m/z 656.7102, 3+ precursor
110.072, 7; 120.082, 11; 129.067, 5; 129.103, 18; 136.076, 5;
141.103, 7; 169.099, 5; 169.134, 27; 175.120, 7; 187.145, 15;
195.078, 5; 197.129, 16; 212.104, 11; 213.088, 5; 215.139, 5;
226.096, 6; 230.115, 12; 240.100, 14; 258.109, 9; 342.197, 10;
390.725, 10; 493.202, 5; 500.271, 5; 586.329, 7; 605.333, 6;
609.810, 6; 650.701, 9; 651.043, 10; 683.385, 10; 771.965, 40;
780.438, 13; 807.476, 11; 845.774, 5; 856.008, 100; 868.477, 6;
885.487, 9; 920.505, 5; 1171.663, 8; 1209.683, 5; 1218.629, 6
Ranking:
* QEPAPSLRPVLPPPSGGIR - fairly high
Mods: none; Monoisotopic mass: 1967.0952 Da; Share of listed intensity explained: 66%; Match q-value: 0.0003; Organism: Pogona vitticeps; Observed mass: 1967.109 Da
Annotation: y17^2 at 856.01, y15^2 at 771.97, internal PV-CO at 169.13, internal PV at 197.13, b2-H2O at 240.10, y8 at 780.44, a2 at 230.12, y16^2 at 807.48, y7 at 683.39, y7^2 at 342.20, y8^2 at 390.73, p-H2O^3 at 650.70, b2 at 258.11, b11-NH3 at 1171.66, y1 at 175.12, internal PA-CO at 141.10, y6 at 586.33, internal PA at 169.10

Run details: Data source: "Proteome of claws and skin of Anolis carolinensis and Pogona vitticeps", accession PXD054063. The study covers Anolis carolinensis and Pogona vitticeps. The sample: material: back skin. Digestion: trypsin. MS2 spectra: HCD, acquired on Orbitrap Exploris 480.